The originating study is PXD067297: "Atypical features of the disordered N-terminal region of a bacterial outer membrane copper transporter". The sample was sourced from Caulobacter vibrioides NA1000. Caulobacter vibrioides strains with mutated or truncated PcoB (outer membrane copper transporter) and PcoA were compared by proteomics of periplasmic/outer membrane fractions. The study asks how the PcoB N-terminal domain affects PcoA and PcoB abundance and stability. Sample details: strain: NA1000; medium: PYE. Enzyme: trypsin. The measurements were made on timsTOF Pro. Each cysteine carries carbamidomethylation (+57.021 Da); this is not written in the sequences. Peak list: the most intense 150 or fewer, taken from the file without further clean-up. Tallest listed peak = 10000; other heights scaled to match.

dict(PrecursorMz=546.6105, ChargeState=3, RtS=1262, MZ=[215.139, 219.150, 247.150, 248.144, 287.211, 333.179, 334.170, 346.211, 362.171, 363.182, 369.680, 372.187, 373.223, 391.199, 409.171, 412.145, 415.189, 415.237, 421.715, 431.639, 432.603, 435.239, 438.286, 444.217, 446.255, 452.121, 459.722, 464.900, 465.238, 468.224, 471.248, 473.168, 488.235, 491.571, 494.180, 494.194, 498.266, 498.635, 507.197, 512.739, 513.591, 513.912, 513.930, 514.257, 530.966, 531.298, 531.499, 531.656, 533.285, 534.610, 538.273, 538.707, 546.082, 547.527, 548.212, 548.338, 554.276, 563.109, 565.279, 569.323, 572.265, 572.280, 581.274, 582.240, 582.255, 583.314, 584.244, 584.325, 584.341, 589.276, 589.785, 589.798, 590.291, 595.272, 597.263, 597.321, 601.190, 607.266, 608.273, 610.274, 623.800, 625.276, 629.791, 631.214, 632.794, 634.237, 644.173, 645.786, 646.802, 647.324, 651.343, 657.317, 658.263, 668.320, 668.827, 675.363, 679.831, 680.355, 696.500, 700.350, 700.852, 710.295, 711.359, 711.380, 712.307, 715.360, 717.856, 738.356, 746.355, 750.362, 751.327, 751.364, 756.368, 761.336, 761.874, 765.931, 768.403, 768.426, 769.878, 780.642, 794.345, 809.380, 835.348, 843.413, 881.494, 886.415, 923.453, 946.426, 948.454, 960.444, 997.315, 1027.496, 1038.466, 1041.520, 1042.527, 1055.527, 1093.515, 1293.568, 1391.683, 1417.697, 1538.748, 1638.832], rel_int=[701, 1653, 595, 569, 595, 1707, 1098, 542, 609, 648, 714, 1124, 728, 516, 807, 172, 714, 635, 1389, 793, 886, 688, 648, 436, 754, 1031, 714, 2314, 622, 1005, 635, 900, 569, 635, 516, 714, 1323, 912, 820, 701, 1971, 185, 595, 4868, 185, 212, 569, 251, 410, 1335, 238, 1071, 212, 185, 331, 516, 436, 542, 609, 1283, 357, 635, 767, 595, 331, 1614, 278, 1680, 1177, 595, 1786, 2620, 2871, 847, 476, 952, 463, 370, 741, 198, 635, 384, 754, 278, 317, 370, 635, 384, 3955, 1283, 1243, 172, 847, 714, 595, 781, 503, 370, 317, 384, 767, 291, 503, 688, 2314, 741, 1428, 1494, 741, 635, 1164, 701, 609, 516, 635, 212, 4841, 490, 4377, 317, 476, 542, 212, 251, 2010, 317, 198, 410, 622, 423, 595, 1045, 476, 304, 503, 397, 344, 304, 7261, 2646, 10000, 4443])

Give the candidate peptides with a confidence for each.
VFVNHCIGQHLEGK
Reliability: secure
Competing matches: none found

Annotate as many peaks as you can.
y_3+ 333.179; y_4+ 446.255; y_5+ 583.314; y_6+ 711.380; y_7+ 768.403; y_8+ 881.494; y_9+ 1041.520; y_10++ 589.785; y_11++ 646.802; y_12+ 1391.683; y_13+ 1538.748; y_13++ 769.878; y_13+++ 513.591; b_3+ 346.211; b_5+ 597.321; b_12++ 717.856; b_13++ 746.355; y_7-NH3+ 751.364; y_9-NH3++ 512.739; y_10-NH3++ 581.274; b_9-NH3+ 1038.466; a_2+ 219.150; y_13+++ isotope 513.930